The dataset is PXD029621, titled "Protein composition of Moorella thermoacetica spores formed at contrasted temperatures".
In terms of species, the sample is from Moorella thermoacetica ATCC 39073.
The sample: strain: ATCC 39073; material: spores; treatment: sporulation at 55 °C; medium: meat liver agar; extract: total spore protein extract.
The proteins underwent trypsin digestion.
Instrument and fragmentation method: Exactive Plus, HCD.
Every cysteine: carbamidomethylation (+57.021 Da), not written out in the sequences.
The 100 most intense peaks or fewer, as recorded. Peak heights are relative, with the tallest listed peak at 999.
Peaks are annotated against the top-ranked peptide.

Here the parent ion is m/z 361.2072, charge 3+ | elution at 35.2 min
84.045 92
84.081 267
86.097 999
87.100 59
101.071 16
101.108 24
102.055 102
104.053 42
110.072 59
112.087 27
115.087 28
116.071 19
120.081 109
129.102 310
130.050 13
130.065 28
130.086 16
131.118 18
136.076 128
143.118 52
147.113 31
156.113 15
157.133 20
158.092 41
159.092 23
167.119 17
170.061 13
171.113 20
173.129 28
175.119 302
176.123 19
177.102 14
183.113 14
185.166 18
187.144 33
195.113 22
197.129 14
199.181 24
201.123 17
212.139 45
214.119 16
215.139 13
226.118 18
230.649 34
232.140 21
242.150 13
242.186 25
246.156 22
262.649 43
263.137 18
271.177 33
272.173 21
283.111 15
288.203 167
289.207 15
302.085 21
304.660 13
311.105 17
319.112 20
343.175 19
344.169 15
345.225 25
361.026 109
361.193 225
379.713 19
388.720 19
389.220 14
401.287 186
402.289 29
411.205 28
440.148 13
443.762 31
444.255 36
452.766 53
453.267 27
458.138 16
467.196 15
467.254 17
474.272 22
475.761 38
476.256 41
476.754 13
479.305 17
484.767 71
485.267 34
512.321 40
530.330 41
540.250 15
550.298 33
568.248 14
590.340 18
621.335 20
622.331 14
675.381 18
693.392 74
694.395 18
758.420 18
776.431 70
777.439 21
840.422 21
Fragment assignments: imm(L/I) 86.097 | y1 175.119 | imm(K-NH3) 84.081 | y3 401.287 | y2 288.203 | imm(Y) 136.076 | imm(E) 102.055 | imm(E-H2O) 84.045 | y5 693.392 | y7²⁺ 484.767 | y6-CH4SO 776.431 | imm(L/I) iso1 87.100 | y7-CH4SO²⁺ 452.766 | imm(M) 104.053 | y1-NH3 158.092 | y7-NH3²⁺ 476.256 | y4 530.330 | y4-H2O 512.321 | y7-H2O²⁺ 475.761 | y7²⁺ iso1 485.267 | y2-NH3 271.177 | y3 iso1 402.289 | y7-CH4SO²⁺ iso1 453.267 | imm(R-NH3) 112.087 | b2 242.186 | imm(K) 101.108 | b3²⁺ 195.113 | y6 840.422 | y6-CH4SO iso1 777.439 | y1 iso1 176.123 | y5-H2O 675.381 | y5 iso1 694.395 | internal M[+15.9949]Y 311.105 | y2 iso1 289.207 | internal M[+15.9949]Y-CO 283.111 | internal KM[+15.9949]YE 568.248 | internal M[+15.9949]YE 440.148 | y7-NH3²⁺ iso1 476.754
Peptide call: IKM[+15.9949]YELLR - 99%
Modifications: oxidation on M3; Formula: C49H84N12O13S; Monoisotopic mass: 1080.6002 Da; Intensity explained: 61%; Neutral mass: 1080.600 Da; Order taken from the database: none